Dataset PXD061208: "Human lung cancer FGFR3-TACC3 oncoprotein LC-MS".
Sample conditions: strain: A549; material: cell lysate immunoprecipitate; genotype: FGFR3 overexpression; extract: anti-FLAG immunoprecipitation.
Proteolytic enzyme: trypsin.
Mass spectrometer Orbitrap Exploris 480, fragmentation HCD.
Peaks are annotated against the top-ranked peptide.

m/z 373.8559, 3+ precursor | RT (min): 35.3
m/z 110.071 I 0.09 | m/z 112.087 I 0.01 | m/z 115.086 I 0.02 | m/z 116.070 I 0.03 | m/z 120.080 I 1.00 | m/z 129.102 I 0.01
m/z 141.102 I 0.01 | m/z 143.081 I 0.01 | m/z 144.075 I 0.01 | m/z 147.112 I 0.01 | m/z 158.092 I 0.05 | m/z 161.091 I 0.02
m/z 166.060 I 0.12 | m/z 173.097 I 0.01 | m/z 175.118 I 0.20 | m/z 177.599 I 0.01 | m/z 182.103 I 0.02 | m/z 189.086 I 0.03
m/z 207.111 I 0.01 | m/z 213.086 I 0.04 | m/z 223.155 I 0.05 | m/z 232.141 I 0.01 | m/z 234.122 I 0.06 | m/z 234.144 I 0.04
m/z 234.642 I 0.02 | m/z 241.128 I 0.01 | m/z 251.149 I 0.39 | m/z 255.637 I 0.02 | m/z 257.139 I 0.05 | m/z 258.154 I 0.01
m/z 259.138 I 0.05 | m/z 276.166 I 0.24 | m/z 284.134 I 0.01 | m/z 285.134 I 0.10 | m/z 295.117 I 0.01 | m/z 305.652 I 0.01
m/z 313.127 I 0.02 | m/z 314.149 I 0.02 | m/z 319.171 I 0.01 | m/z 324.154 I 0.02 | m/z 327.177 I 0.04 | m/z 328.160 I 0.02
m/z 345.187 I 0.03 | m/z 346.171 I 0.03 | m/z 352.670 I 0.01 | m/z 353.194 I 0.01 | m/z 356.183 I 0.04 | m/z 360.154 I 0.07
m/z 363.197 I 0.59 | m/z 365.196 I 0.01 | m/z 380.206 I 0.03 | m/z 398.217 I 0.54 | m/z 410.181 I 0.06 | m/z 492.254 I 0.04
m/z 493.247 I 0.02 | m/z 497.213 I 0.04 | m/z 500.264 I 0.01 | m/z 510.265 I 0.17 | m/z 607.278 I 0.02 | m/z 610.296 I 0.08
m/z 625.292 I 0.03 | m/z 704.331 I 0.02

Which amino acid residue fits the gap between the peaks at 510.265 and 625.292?
The distance between the peaks is 115.027, which fits the residue mass of aspartate (D), 115.027.

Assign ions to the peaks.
{"110.071": "imm. H", "112.087": "imm. R-NH3", "120.080": "imm. F", "158.092": "y1-NH3", "161.091": "int ST-CO", "173.097": "y3-H2O^2", "175.118": "y1", "182.103": "y3^2", "189.086": "int ST", "213.086": "int PD", "223.155": "a2", "251.149": "b2", "255.637": "y4^2", "257.139": "int HF-CO", "258.154": "y2-H2O", "259.138": "y2-NH3", "276.166": "y2", "285.134": "int HF", "305.652": "b5^2", "345.187": "y3-H2O", "346.171": "y3-NH3", "352.670": "y6-H2O^2", "360.154": "int FPD", "363.197": "y3", "380.206": "b3-H2O", "398.217": "b3", "492.254": "y4-H2O", "497.213": "int HFPD", "510.265": "y4", "607.278": "y5-H2O", "610.296": "b5", "625.292": "y5", "704.331": "y6-H2O"}

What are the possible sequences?
IHFPDFSTR
Estimated confidence: firm, 99%
Close rivals: -

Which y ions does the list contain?
y1, y2, y3, y4 and y5.

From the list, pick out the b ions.
b2, b3 and b5.

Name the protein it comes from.
Polycomb protein EED (EED, O75530), residues 294 to 302.